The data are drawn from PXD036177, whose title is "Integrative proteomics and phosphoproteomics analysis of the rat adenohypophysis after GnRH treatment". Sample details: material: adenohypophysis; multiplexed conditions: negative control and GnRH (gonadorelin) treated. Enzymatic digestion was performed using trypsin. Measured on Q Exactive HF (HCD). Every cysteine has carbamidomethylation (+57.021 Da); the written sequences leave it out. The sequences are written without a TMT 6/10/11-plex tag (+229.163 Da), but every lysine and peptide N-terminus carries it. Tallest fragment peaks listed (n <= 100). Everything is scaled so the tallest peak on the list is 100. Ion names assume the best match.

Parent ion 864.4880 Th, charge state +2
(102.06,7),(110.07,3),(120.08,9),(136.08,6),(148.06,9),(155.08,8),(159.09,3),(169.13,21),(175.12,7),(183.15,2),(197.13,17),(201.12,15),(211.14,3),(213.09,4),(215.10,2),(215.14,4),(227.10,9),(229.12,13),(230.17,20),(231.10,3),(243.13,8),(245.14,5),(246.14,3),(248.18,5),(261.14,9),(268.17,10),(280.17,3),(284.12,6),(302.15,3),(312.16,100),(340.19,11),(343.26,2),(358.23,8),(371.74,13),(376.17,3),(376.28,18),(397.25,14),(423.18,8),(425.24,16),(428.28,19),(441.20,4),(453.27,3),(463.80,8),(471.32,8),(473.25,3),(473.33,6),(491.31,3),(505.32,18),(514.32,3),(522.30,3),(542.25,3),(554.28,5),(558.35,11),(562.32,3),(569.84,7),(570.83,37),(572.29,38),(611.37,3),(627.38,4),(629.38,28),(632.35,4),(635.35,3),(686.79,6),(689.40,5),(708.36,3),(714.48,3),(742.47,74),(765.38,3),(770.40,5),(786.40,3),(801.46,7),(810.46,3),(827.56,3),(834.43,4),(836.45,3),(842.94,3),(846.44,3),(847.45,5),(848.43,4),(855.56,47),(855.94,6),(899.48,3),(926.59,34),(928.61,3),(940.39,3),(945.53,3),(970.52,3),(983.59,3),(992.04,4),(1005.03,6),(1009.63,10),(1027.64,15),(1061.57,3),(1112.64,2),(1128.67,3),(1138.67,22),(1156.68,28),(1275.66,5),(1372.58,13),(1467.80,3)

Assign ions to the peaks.
312.16: int PVD, 742.47: b5, 855.56: b6, 572.29: y5, 926.59: b7, 629.38: b4, 1156.68: b9, 1138.67: b9-H2O, 230.17: cleaved tag, 425.24: int PVDI, 1027.64: b8, 558.35: b3, 1009.63: b8-H2O, 261.14: y2, 148.06: y1, 358.23: b1, 471.32: b2, 243.13: y2-H2O, 102.06: imm(E), 554.28: y5-H2O, 441.20: int EPVD, 611.37: b4-H2O, 376.17: y3, 827.56: a6

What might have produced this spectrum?
#1 QLSALIATEPVDIE | high